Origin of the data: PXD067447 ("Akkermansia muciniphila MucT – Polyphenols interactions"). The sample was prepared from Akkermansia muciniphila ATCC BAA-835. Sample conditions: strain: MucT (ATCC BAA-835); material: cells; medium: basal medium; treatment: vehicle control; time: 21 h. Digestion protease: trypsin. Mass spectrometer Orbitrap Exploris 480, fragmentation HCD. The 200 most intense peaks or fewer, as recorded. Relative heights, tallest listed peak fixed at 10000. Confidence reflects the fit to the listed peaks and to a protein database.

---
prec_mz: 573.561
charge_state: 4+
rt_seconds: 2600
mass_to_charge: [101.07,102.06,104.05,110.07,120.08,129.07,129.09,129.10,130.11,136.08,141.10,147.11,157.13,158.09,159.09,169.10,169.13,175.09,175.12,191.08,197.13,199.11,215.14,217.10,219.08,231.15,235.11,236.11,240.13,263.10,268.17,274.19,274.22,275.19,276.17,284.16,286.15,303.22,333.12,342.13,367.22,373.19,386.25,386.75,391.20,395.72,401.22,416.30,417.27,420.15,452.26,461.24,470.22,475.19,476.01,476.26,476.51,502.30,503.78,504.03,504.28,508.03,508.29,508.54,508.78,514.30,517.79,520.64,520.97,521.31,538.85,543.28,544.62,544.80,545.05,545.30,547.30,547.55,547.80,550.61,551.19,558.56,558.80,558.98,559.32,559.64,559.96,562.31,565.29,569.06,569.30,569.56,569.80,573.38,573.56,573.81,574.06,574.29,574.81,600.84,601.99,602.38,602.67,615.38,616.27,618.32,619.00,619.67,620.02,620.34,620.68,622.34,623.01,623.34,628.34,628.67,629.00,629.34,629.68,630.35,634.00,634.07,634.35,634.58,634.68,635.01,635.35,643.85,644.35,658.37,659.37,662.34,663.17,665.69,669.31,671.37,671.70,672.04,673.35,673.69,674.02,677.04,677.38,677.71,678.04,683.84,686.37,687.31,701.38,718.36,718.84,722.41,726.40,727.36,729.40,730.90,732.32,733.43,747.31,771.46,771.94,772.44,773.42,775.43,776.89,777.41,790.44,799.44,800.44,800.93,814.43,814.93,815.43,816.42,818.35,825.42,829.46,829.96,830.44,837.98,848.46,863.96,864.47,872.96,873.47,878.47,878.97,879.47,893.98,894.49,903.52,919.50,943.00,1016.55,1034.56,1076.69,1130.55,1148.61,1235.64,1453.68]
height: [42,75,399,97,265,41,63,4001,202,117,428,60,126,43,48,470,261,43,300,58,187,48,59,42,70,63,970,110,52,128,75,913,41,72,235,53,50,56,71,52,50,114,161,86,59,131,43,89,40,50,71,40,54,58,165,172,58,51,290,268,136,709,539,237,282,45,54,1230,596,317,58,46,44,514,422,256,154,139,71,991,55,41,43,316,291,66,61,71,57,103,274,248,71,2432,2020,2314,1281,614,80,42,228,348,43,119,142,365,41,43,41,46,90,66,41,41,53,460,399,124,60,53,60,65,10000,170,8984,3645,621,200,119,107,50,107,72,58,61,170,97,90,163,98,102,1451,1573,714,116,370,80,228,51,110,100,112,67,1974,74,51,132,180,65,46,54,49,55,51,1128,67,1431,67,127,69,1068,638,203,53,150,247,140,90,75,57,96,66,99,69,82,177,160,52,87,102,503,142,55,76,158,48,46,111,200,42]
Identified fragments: Imm-Q (101.07) | Imm-E (102.06) | Imm-F (120.08) | Imm-Y (136.08) | y1-17 (158.09) | y1 (175.12) | a2 (235.11) | a2+i (236.11) | b2 (263.10) | y2 (274.19) | y2+i (275.19) | internal FK (276.17) | internal ER (286.15) | internal PED (342.13) | b3-18 (373.19) | y6^2 (386.25) | y6^2+i (386.75) | b3 (391.20) | internal KPED (470.22) | y15^4 (476.01) | y15^4+i (476.26) | y15^4+2i (476.51) | y4 (502.30) | y16^4 (508.03) | y16^4+i (508.29) | y16^4+2i (508.54) | y12^3 (520.64) | y12^3+i (520.97) | y12^3+2i (521.31) | y17^4 (544.80) | y17^4+i (545.05) | y17^4+2i (545.30) | internal VQRY (547.30) | y13^3 (558.98) | y13^3+i (559.32) | prec-18^4 (569.06) | prec-17^4 (569.30) | prec-17^4+i (569.56) | prec^4 (573.56) | prec^4+i (573.81) | prec^4+2i (574.06) | y14^3 (601.99) | y5 (615.38) | y15^3 (634.35) | y15^3+i (634.68) | y15^3+2i (635.01) | y15^3+3i (635.35) | y10-17^2 (658.37) | b16^3 (673.35) | b16^3+i (673.69) | b16^3+2i (674.02) | y16^3 (677.04) | y16^3+i (677.38) | y16^3+2i (677.71) | y16^3+3i (678.04) | y11-17^2 (722.41) | b6 (732.32) | y12-17^2 (771.94) | y12-17^2+i (772.44) | y13-17^2 (829.46) | y13-17^2+i (829.96) | y14-17^2 (893.98)
Top candidate: DFKPEDVQRYLERIVEVR
Match probability: 98%
Other possibilities: none close
Modified residues: none
Elemental formula: C102H163N29O31
Share of listed intensity explained: 61%
Backbone bonds with an ion: 11 of 17
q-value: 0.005
From protein: Nitroreductase (Amuc_1440, B2UKY9)
Residues: 89-106
Precursor neutral mass: 2290.215 Da
Order not fixed by the main ion series: V7-E12, V15-E16
Further peaks fit a co-eluting peptide: APVSMSNMLGMWLRK/3 at m/z 574.30, with y1 (147.11) | b2 (169.10) | b3 (268.17) | y3 (416.30) | b7 (687.31) | y6 (790.44) | b8 (818.35) | y7 (903.52) | y8 (1034.56) | y9 (1148.61) | y10 (1235.64)